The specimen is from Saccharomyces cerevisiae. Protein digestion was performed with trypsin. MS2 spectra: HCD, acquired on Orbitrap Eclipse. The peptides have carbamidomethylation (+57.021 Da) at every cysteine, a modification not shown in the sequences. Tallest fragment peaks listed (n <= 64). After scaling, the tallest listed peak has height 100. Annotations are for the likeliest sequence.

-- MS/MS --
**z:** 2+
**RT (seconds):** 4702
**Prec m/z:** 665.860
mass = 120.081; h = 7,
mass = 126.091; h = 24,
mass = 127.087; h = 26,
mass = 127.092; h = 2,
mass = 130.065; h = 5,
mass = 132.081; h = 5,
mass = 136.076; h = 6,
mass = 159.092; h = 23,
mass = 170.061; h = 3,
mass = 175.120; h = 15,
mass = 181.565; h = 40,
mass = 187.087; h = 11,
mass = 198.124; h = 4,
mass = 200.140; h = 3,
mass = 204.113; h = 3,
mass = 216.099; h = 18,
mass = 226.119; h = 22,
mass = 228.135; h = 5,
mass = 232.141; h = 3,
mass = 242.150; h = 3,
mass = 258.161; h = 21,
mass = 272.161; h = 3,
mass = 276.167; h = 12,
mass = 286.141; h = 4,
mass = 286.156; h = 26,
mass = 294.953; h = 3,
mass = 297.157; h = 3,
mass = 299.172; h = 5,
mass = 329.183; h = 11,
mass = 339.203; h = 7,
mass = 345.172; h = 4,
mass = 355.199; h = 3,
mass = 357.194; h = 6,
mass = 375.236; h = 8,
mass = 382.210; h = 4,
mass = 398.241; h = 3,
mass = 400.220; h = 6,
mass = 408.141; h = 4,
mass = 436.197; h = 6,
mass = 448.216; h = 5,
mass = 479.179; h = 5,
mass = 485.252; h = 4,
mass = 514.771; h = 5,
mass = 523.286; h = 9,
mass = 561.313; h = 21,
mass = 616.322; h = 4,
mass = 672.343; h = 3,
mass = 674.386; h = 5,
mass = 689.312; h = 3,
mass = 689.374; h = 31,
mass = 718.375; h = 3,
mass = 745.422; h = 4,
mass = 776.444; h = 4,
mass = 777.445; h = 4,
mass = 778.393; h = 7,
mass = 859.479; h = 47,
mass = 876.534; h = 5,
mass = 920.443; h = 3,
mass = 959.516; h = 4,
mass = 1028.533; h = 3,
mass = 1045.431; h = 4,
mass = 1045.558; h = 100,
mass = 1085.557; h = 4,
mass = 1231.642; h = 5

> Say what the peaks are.
y1 +R = 175.120; y2 +T = 276.167; y3 +V = 375.236; y4 +W = 561.313; y5 +Q = 689.374; y6 +K(+42.01) = 859.479; y7 +W = 1045.558; y7²⁺ = 523.286; y8 +W = 1231.642; y8²⁺ = 616.322; b2 +VW = 286.156; y5-NH3 = 672.343; y7-NH3 = 1028.533; y7-NH3²⁺ = 514.771; a2 = 258.161; internal K(+42.01)Q = 299.172; internal WK(+42.01) = 357.194; internal WK(+42.01)Q = 485.252; imm K(ac)-NH3 = 126.091; imm W = 159.092

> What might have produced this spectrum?
VWWK(+42.01)QWVTR
P(correct): 99%
Not ruled out: n/a

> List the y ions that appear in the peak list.
y1, y2, y3, y4, y5, y6, y7 and y8.

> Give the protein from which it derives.
Fatty acid elongase 3 (ELO3, P40319), residues 234 to 242.

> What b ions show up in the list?
b2.